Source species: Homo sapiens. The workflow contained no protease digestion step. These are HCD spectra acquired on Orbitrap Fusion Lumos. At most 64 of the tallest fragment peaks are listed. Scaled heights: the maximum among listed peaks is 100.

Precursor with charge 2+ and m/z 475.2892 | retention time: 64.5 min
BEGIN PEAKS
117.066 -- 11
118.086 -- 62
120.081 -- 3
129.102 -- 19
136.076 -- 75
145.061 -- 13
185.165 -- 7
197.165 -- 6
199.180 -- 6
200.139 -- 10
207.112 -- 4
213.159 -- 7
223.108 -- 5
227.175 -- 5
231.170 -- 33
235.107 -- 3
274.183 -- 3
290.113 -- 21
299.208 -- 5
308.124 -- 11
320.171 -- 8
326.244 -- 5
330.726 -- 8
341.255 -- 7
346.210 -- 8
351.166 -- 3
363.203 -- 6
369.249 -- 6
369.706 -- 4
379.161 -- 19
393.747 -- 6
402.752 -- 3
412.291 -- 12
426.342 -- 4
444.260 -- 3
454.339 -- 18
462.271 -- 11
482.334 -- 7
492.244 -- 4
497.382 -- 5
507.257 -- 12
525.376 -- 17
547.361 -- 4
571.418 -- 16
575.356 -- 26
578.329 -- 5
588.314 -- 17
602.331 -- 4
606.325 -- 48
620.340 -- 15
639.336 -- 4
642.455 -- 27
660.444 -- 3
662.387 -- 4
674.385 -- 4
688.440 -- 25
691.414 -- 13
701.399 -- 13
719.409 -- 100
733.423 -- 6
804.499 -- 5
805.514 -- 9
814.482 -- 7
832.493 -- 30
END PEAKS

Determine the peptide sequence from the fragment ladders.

Taking the precursor at m/z 475.2892 with its charge of 2+, we get a neutral mass of 948.564 Da.

With water plus a proton (19.018) as the starting point, the y ladder from the C-terminus reads:
y1 118.086: +99.068 = V
y2 231.170: +113.084 = L/I
y ion 571.418: +340.248 = unidentified residues
y ion 642.455: +71.037 = A
y ion 805.514: +163.059 = Y
From the last y ion to the intact peptide (MH+): 144.06 = a gap, perhaps G + S

The b ladder begins at 1.007 (a proton) and is read from the N-terminus:
b2 145.061: +144.054 = a gap, perhaps G + S
b3 308.124: +163.063 = Y
b4 379.161: +71.037 = A
b5 507.257: +128.096 = K
b6 606.325: +99.068 = V
b7 719.409: +113.084 = L/I
b8 832.493: +113.084 = L/I
MH+ minus water minus the last b ion: 99.07 = V

Result: [gap 144.054]YAKVLLV, incomplete where a mass is shown. Read L as L or I.

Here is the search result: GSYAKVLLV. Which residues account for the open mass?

GS weighs 144.053, for the gap of 144.054.
Calculated mass 948.564 Da; observed 948.564 Da.

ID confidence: 0.99
Peak annotations: {"118.09": "y1", "231.17": "y2", "571.42": "y5", "642.46": "y6", "805.51": "y7", "145.06": "b2", "308.12": "b3", "379.16": "b4", "507.26": "b5", "606.33": "b6", "719.41": "b7", "832.49": "b8", "213.16": "y2-H2O", "326.24": "y3-H2O", "290.11": "b3-H2O", "588.31": "b6-H2O", "701.40": "b7-H2O", "814.48": "b8-H2O", "117.07": "a2", "351.17": "a4", "578.33": "a6", "691.41": "a7", "804.50": "a8", "199.18": "internal-LL-CO", "200.14": "internal-AK", "207.11": "internal-YA-CO", "227.18": "internal-LL", "235.11": "internal-YA", "299.21": "internal-AKV", "341.26": "internal-KVL", "363.20": "internal-YAK", "412.29": "internal-AKVL", "454.34": "internal-KVLL", "462.27": "internal-YAKV", "136.08": "Imm-Y"}